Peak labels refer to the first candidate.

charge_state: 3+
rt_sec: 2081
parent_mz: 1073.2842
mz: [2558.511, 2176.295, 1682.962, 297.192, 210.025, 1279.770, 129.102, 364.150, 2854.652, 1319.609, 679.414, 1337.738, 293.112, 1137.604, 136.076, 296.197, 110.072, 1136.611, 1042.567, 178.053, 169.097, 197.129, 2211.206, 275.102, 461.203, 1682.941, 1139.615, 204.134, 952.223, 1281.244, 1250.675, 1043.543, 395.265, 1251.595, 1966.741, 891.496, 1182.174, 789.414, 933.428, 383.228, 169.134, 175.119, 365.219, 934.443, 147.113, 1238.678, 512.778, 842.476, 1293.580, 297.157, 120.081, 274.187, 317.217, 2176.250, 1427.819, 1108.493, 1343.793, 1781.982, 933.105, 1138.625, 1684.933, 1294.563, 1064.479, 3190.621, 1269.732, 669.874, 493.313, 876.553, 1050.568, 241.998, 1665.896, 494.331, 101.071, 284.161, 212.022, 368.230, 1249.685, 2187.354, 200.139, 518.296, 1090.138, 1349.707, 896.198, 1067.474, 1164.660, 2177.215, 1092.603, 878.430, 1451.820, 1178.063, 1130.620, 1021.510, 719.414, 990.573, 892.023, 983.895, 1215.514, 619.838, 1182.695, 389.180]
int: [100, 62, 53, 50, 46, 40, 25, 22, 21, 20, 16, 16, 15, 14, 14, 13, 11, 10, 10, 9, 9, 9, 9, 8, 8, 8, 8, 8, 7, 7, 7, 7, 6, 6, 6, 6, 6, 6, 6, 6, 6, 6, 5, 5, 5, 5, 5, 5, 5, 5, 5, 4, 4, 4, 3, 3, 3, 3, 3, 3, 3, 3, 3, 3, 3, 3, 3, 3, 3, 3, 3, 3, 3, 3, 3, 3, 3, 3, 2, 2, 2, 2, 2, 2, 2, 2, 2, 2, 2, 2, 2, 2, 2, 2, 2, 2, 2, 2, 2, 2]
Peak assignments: 147.11 is y1 | 204.13 is y2 | 317.22 is y3 | 518.30 is y5 | 891.50 is y8 | 1130.62 is y11 | 1682.96 is y16 | 990.57 is y19++ | 2176.30 is y21 | 2558.51 is y25 | 1279.77 is y25++ | 1343.79 is y26++ | 2854.65 is y28 | 293.11 is b2 | 364.15 is b3 | 461.20 is b4 | 1042.57 is b10 | 1139.62 is b11 | 1238.68 is b12 | 619.84 is b12++ | 1337.74 is b13 | 129.10 is y1-H2O | 275.10 is b2-H2O | 512.78 is b10-H2O++ | 169.10 is internal AP | 169.13 is internal PV-CO | 197.13 is internal PV | 200.14 is internal AK | 284.16 is internal PVS | 296.20 is internal VPV | 297.19 is internal PAK | 368.23 is internal APAK | 383.23 is internal PVSV | 395.27 is internal VPVV | 493.31 is internal PAKPV | 494.33 is internal PVVVV | 136.08 is immonium Y
Peptide matches:
* [Acetyl]-SYAPAKPVSVPVVVVPTVVRPAAPLYSNLGK [very strong, 99%]
Modified residues: acetylation on the N-terminus
Mass error: +1.0 ppm
Bond coverage: 16 of 30
From protein: Eukaryotic porin protein (ACA1_105930, L8GMR7)
Residues: 2-32
Taxon: Acanthamoeba castellanii
Observed mass: 3216.831 Da
Order not shown by the fragments: S1-Y2, P7-V10, P16-R20, P21-A23, P24-Y26, S27-N28

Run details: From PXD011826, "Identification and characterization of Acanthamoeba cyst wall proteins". The biological source of the sample is Acanthamoeba castellanii str. Neff. Sample details: strain: Neff; material: purified mature cyst walls. Proteolytic enzyme: trypsin.